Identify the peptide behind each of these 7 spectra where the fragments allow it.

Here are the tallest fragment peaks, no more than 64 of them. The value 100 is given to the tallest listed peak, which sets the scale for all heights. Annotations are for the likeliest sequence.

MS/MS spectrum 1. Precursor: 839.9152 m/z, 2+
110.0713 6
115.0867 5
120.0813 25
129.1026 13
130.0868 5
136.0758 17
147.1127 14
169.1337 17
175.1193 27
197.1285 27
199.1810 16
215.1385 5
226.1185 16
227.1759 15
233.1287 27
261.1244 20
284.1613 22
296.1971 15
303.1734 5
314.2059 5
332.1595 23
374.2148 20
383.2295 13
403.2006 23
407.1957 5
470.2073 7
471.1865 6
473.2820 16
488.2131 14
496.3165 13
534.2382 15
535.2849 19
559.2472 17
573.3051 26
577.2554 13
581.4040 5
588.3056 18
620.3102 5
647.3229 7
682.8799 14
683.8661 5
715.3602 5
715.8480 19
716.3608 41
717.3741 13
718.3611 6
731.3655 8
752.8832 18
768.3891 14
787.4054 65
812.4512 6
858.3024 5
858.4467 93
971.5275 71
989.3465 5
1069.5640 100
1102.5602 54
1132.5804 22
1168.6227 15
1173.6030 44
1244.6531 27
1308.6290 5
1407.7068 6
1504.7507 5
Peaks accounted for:
175.1193 → y1
303.1734 → y2
374.2148 → y3
473.2820 → y4
588.3056 → y5
716.3608 → y6
787.4054 → y7
858.4467 → y8
971.5275 → y9
1102.5602 → y10
1173.6030 → y11
1244.6531 → y12
1407.7068 → y13
1504.7507 → y14
752.8832 → y14^2
577.2554 → b6
488.2131 → b5-H2O
559.2472 → b6-H2O
233.1287 → internal-PY-CO
261.1244 → internal-PY
332.1595 → internal-PYA
403.2006 → internal-PYAA
534.2382 → internal-PYAAM
647.3229 → internal-PYAAML
136.0758 → immonium Y
ID: SSPYAAMLAAQDVAQR
Certainty: 0.99

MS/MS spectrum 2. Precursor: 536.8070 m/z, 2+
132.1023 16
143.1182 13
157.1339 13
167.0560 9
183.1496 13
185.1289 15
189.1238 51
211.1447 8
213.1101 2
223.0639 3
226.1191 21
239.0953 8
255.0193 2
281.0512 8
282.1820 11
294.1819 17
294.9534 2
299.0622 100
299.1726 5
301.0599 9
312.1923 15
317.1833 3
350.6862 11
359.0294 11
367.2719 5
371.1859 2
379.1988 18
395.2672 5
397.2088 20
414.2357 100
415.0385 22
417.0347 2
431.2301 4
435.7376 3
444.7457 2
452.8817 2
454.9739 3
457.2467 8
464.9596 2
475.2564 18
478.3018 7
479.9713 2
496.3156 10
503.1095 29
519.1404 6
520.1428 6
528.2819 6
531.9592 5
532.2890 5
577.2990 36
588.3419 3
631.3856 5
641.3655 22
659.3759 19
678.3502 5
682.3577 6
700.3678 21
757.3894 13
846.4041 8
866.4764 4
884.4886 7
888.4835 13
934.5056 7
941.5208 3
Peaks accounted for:
132.1023 → y1
189.1238 → y2
317.1833 → y3
414.2357 → y4
577.2990 → y5
678.3502 → y6
888.4835 → y8
185.1289 → b2
282.1820 → b3
395.2672 → b4
496.3156 → b5
659.3759 → b6
884.4886 → b8
941.5208 → b9
299.1726 → y3-H2O
397.2088 → y4-NH3
478.3018 → b5-H2O
641.3655 → b6-H2O
866.4764 → b8-H2O
157.1339 → a2
367.2719 → a4
631.3856 → a6
183.1496 → internal-PI-CO
211.1447 → internal-PI
226.1191 → internal-PQ
294.1819 → internal-PIT-H2O
312.1923 → internal-PIT
475.2564 → internal-PITY
700.3678 → internal-PITYPQ
ID: LAPITYPQGL
Certainty: 0.99

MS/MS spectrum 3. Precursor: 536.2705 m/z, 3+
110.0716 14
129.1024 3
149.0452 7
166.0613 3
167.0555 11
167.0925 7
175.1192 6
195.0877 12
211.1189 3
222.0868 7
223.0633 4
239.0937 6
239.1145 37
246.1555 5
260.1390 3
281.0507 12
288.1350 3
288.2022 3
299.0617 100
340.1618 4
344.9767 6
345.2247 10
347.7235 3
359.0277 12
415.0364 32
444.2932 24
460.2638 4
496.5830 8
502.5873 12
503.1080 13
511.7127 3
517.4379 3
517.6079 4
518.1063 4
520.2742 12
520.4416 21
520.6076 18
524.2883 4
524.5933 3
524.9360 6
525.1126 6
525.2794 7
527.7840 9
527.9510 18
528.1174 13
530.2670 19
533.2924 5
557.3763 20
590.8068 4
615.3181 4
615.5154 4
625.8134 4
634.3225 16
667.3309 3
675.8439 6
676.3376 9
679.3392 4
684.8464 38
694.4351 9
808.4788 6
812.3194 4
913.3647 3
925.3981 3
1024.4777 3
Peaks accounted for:
175.1192 → y1
246.1555 → y2
345.2247 → y3
444.2932 → y4
557.3763 → y5
694.4351 → y6
347.7235 → y6^2
808.4788 → y7
533.2924 → y9^2
590.8068 → y10^2
634.3225 → y11^2
684.8464 → y12^2
502.5873 → y13^3
239.1145 → b2
340.1618 → b3
913.3647 → b8
460.2638 → y8-NH3^2
524.2883 → y9-H2O^2
625.8134 → y11-NH3^2
675.8439 → y12-H2O^2
676.3376 → y12-NH3^2
211.1189 → a2
530.2670 → parent-H2O^3
110.0716 → immonium H
ID: THTSDEQNHLVVAR
Certainty: 0.99

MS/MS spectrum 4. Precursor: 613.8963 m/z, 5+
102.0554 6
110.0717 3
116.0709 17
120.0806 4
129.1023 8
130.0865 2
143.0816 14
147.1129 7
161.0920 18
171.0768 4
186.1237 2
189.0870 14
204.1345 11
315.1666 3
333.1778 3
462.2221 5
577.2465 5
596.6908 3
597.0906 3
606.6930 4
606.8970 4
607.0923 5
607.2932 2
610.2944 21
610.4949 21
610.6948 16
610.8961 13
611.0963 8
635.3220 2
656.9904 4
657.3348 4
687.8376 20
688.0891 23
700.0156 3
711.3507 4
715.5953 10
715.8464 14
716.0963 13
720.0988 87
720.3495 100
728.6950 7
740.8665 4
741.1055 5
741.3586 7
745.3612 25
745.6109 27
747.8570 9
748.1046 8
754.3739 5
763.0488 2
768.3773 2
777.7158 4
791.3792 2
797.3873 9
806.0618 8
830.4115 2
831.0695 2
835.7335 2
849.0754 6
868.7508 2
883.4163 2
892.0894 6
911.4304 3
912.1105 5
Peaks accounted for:
147.1129 → y1
204.1345 → y2
333.1778 → y3
462.2221 → y4
577.2465 → y5
656.9904 → y18^3
728.6950 → y20^3
777.7158 → y21^3
835.7335 → y23^3
189.0870 → b2
711.3507 → b20^3
754.3739 → b21^3
797.3873 → b22^3
830.4115 → b23^3
868.7508 → b24^3
129.1023 → y1-H2O
130.0865 → y1-NH3
186.1237 → y2-H2O
315.1666 → y3-H2O
171.0768 → b2-H2O
161.0920 → a2
610.2944 → parent-H2O^5
610.4949 → parent-NH3^5
102.0554 → immonium E
110.0717 → immonium H
120.0806 → immonium F
610.6948 → parent-NH3^5 iso1
610.8961 → parent-NH3^5 iso2
611.0963 → parent-NH3^5 iso3
ID: STESRSSFSQHARTSGRVAVEEVDEEGK
Certainty: 0.90

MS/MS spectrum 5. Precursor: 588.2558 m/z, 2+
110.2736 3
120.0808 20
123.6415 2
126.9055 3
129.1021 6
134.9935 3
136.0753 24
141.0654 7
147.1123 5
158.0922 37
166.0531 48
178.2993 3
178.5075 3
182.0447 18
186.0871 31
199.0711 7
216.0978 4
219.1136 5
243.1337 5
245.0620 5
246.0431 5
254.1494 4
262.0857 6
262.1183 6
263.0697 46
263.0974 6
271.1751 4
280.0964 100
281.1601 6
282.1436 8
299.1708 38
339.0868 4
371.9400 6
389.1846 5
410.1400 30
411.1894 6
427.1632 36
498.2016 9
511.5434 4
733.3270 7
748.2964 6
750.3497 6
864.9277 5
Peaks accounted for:
166.0531 → y1
280.0964 → y2
427.1632 → y3
498.2016 → y4
748.2964 → y6
186.0871 → b2
299.1708 → b3
216.0978 → y2-CH4SO
262.0857 → y2-H2O
263.0697 → y2-NH3
410.1400 → y3-NH3
281.1601 → b3-H2O
282.1436 → b3-NH3
411.1894 → b4-NH3
158.0922 → a2
271.1751 → a3
219.1136 → internal-AF
243.1337 → internal-LE
262.1183 → internal-FN
120.0808 → immonium F
136.0753 → immonium Y
ID: NALESYAFNM(+15.99)
Certainty: 0.99

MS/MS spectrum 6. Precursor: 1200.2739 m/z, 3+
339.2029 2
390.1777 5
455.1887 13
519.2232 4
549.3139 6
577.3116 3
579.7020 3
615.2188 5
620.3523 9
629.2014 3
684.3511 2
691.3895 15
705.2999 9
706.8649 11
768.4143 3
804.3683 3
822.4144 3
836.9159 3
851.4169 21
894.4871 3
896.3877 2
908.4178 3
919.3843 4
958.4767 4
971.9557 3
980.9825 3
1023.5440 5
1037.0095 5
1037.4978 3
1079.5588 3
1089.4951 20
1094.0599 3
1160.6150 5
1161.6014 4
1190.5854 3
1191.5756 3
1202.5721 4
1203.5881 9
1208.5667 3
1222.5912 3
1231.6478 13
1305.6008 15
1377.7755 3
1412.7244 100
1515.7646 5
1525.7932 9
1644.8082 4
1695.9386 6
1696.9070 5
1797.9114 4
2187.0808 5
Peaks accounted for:
390.1777 → y3
519.2232 → y4
705.2999 → y5
804.3683 → y6
919.3843 → y7
1089.4951 → y9
1202.5721 → y10
1412.7244 → y12
706.8649 → y12^2
1525.7932 → y13
1695.9386 → y15
549.3139 → b5
620.3523 → b6
691.3895 → b7
851.4169 → b8
1190.5854 → b11
1305.6008 → b12
1515.7646 → b14
822.4144 → b15^2
1037.0095 → b20^2
971.9557 → b19-NH3^2
339.2029 → internal-PLQ
455.1887 → internal-PNQD
ID: GHLQIAAC(+57.02)PNQDPLQGTTGLIPLLGIDVWEHAY at M+1
Certainty: 0.75
Competing matches: GHLQIAAC(+57.02)PNQDPLQ(+0.98)GTTGLIPLLGIDVWEHAY, 0.15
The extra dalton could be deamidation or an isotope peak.

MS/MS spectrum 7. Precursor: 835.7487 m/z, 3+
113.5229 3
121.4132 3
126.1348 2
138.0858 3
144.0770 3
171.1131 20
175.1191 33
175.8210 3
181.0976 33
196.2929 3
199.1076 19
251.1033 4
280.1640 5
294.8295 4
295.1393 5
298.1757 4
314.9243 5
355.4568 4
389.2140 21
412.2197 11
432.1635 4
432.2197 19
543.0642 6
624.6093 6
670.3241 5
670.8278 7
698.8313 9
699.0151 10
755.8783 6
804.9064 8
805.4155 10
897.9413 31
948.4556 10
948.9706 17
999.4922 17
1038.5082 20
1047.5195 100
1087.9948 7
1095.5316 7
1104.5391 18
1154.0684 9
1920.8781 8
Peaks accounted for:
175.1191 → y1
389.2140 → y3
670.3241 → y12^2
698.8313 → y13^2
804.9064 → y15^2
897.9413 → y17^2
948.4556 → y18^2
1047.5195 → y20^2
1104.5391 → y21^2
1154.0684 → y22^2
199.1076 → b2
298.1757 → b3
412.2197 → b4
1038.5082 → y20-H2O^2
1095.5316 → y21-H2O^2
181.0976 → b2-H2O
280.1640 → b3-H2O
171.1131 → a2
670.8278 → y12^2 iso1
805.4155 → y15^2 iso1
ID: PTVNPTTGEVIGHVAEGDRADVDR
Certainty: 0.90

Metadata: Source organism: Homo sapiens. These are HCD spectra.